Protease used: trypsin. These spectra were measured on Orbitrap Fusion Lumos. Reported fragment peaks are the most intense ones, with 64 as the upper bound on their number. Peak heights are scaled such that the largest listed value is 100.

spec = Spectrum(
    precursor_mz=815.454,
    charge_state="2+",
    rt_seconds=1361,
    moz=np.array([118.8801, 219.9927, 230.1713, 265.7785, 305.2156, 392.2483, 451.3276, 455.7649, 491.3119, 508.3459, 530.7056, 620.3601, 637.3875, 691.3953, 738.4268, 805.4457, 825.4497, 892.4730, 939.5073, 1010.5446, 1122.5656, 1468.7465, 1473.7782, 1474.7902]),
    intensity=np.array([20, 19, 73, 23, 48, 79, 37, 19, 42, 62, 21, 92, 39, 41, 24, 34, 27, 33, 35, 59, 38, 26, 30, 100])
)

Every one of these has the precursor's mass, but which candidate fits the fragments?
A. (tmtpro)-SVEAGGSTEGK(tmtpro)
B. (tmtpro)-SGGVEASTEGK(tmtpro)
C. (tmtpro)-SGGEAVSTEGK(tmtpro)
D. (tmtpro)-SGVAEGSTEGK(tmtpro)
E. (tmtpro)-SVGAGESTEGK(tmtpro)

(A)

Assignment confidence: 99%
Assigned peaks:
- b3, 620.3601
- b1, 392.2483
- y2, 508.3459
- y8, 1010.5446
- whole tag, 305.2156
- b2, 491.3119
- b4, 691.3953
- y3, 637.3875
- b9, 1122.5656
- y1, 451.3276
- y7, 939.5073
- b6, 805.4457
- b7, 892.4730
- y5, 825.4497
- y4, 738.4268